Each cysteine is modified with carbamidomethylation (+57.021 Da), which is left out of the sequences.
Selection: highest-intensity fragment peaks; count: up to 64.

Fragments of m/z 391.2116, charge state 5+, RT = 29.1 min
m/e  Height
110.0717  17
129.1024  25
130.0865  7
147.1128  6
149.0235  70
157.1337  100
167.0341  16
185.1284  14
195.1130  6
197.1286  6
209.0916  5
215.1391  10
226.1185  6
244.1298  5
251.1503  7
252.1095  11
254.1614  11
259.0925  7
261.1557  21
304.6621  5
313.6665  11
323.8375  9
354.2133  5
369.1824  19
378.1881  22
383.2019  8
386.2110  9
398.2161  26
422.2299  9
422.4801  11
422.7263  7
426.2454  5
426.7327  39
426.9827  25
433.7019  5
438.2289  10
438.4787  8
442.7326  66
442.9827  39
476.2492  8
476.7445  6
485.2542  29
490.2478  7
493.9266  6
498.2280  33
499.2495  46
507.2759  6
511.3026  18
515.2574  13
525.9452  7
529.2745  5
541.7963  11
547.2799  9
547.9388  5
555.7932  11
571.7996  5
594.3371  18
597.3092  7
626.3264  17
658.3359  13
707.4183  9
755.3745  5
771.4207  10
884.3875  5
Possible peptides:
1. AIPREDKEEILM(+15.99)LHNK | 99%
PTMs: oxidation on M12 | Chemical formula: C84H142N24O27S | Precursor mass error: +1.0 ppm | Share of listed intensity explained: 38% | Protein: Cysteine-rich secretory protein LCCL domain-containing 2 (CRISPLD2, Q9H0B8) | Neutral mass: 1951.022 Da | Stretches of unproven order: A1-I2, P3-K7, E9-I10
Peak assignments:
147.1128  y1
261.1557  y2
398.2161  y3
511.3026  y4
658.3359  y5
771.4207  y6
386.2110  y6++
507.2759  y8++
571.7996  y9++
185.1284  b2
129.1024  y1-H2O
130.0865  y1-NH3
244.1298  y2-NH3
594.3371  y5-CH4SO
707.4183  y6-CH4SO
354.2133  y6-CH4SO++
157.1337  a2
383.2019  internal-PRE
498.2280  internal-PRED
529.2745  internal-REDK
626.3264  internal-PREDK
755.3745  internal-PREDKE
110.0717  imm(H)

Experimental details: Organism(s): Homo sapiens. The digest was prepared with trypsin. Note that fragmentation was by HCD.